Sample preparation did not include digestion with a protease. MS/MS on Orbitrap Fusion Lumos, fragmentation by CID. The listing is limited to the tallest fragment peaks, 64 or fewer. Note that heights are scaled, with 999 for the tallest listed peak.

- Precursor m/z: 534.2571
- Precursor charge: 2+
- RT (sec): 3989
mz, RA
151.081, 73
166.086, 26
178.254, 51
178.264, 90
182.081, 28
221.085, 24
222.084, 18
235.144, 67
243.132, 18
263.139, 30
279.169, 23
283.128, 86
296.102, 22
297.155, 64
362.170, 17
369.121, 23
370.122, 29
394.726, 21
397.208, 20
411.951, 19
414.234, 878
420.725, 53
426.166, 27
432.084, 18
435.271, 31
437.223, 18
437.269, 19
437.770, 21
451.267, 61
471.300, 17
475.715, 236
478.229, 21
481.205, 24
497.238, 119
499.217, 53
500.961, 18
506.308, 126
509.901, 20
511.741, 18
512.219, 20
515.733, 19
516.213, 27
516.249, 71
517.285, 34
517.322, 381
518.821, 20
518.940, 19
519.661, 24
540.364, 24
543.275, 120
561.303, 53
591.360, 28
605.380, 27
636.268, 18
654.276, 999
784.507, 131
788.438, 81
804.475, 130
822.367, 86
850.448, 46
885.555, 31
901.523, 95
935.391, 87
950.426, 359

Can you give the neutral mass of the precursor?
Multiplying (m/z − 1.00728) by 2 gives a neutral mass of 1066.500 Da.

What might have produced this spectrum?
YFDVEPAQV
Match probability: 99%
Not ruled out: n/a

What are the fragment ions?
297.155 internal PAQ; 362.170 internal FDV; 397.208 y4-NH3; 414.234 y4; 426.166 b3; 543.275 y5; 636.268 b5-H2O; 654.276 b5; 822.367 b7; 950.426 b8
Likely also present: VYAQVARLF/2 at m/z 533.81, with 166.086 y1; 263.139 b2; 279.169 y2; 435.271 y3; 506.308 y4; 561.303 b5; 605.380 y5; 788.438 b7; 804.475 y7; 901.523 b8